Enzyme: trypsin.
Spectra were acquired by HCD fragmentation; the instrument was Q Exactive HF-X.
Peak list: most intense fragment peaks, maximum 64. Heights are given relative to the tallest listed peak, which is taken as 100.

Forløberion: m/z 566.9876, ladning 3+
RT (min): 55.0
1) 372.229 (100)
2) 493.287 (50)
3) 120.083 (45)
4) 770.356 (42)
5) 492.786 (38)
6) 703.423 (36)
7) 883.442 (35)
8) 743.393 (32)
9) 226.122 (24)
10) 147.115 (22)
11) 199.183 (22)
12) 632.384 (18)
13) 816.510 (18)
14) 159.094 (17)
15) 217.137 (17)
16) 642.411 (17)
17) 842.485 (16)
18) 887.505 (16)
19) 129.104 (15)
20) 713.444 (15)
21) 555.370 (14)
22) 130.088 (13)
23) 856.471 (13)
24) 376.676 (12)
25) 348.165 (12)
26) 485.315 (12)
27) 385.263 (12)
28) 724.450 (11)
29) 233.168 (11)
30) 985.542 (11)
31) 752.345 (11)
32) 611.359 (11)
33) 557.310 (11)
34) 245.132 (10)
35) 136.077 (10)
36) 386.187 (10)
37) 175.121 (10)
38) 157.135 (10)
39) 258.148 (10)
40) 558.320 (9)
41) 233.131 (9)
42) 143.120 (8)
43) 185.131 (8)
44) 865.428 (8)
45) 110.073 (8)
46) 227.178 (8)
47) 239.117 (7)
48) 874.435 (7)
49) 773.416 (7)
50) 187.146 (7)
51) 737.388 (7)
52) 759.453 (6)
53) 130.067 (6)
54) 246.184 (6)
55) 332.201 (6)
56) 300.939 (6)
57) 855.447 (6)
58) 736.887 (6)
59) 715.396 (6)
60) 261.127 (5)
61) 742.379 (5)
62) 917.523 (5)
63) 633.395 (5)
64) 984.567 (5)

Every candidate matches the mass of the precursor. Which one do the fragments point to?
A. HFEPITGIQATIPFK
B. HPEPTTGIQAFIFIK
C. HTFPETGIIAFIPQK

Option C. The counts of b and y ions that match are 1 for A, 1 for B and 10 for C.

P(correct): 0.99
Peak annotations: 147.115 -> y1+ +K | 372.229 -> y3+ +PQ | 485.315 -> y4+ +I | 632.384 -> y5+ +F | 703.423 -> y6+ +A | 816.510 -> y7+ +I | 239.117 -> b2+ +HT | 386.187 -> b3+ +F | 770.356 -> b7+ | 883.442 -> b8+ +I | 129.104 -> y1-H2O+ | 130.088 -> y1-NH3+ | 258.148 -> y2-NH3+ | 348.165 -> b6-H2O++ | 752.345 -> b7-H2O+ | 376.676 -> b7-H2O++ | 865.428 -> b8-H2O+ | 855.447 -> a8+ | 157.135 -> int IA-CO | 185.131 -> int IA | 199.183 -> int II-CO | 217.137 -> int FP-CO | 226.122 -> int PQ | 227.178 -> int II | 245.132 -> int FP | 332.201 -> int IAF | 110.073 -> Imm-H | 120.083 -> Imm-F